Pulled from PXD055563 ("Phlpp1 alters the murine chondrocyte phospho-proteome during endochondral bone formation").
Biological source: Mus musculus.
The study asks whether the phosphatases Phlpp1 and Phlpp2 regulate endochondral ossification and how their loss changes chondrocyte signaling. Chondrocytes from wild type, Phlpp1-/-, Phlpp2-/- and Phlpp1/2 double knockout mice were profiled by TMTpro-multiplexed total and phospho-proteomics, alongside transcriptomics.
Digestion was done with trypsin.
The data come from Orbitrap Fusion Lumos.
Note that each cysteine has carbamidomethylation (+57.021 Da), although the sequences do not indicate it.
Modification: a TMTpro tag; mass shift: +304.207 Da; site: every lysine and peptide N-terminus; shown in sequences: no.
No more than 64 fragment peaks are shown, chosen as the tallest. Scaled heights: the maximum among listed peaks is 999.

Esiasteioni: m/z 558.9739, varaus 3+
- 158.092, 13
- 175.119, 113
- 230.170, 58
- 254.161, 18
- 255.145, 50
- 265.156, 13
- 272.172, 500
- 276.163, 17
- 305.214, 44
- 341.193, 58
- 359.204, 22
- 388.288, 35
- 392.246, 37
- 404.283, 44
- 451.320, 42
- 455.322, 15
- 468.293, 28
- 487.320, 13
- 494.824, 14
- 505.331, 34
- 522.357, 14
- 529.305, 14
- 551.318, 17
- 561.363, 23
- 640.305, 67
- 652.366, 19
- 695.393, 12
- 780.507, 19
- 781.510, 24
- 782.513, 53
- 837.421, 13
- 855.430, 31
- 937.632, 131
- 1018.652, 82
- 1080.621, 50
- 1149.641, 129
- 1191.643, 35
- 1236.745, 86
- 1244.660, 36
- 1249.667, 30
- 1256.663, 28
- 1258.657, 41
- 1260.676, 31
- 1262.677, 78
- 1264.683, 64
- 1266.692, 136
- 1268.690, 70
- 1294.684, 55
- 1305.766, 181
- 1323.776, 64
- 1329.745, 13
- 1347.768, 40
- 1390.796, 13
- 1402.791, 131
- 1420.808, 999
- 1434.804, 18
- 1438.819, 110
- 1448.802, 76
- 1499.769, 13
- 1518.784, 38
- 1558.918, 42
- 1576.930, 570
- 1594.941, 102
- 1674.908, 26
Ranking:
1) SIKPSDS[Phospho]PR - tentative
2) SLKPSDS[Phospho]PR - tentative
Mass alone cannot separate the I and L versions.
Annotated peaks for the first candidate: 158.092 y1-NH3 | 175.119 y1 | 254.161 y2-H2O | 255.145 y2-NH3 | 272.172 y2 | 305.214 tag ion | 341.193 y3-H3PO4 | 392.246 b1 | 487.320 b2-H2O | 505.331 b2 | 561.363 b5++ | 640.305 y6-H3PO4 | 937.632 b3 | 1236.745 b6 | 1305.766 b7-H3PO4 | 1674.908 precursor